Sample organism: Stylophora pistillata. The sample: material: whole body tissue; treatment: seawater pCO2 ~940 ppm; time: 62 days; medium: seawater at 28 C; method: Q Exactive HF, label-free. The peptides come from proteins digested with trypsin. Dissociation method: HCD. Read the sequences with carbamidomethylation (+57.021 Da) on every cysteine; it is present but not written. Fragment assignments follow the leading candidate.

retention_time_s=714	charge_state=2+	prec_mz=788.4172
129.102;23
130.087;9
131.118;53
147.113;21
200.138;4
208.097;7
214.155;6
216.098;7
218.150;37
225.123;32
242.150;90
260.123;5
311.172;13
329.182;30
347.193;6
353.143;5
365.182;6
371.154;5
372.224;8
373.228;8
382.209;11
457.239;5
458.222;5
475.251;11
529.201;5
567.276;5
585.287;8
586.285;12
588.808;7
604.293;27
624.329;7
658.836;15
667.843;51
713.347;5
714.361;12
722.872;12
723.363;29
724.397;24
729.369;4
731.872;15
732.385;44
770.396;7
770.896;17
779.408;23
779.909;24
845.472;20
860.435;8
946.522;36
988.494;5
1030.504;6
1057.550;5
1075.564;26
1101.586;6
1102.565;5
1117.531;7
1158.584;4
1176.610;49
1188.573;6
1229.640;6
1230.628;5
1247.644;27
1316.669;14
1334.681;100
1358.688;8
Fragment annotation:
- y1, 147.113
- y2, 218.150
- y3, 347.193
- y4, 475.251
- y5, 604.293
- y6, 732.385
- y7, 845.472
- y8, 946.522
- y9, 1075.564
- y10, 1176.610
- y10^2, 588.808
- y11, 1247.644
- y11^2, 624.329
- y12, 1334.681
- y12^2, 667.843
- y13^2, 731.872
- b2, 242.150
- b3, 329.182
- b10, 1101.586
- b11, 1229.640
- b12, 1358.688
- y1-H2O, 129.102
- y1-NH3, 130.087
- y2-H2O, 200.138
- y4-H2O, 457.239
- y4-NH3, 458.222
- y5-H2O, 586.285
- y9-H2O, 1057.550
- y11-NH3, 1230.628
- y12-H2O, 1316.669
- y12-H2O^2, 658.836
- y13-H2O^2, 722.872
- y13-NH3^2, 723.363
- b2-NH3, 225.123
- b3-H2O, 311.172
- b4-H2O, 382.209
- b7-H2O, 713.347
- a2, 214.155
- prec-H2O^2, 779.408
- internal-QS, 216.098
- internal-SAT, 260.123
- prec-H2O^2 isotope, 779.909
Best hit: LQSATETLKEQEAK, confident
Theoretical neutral mass: 1574.8152 Da | Cleavages seen: 13 of 13 | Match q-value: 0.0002 | Protein: Rootletin (CROCC, A0A2B4S4W2) | Residues: 220-233 | Precursor neutral mass: 1574.820 Da | Order not shown by the fragments: none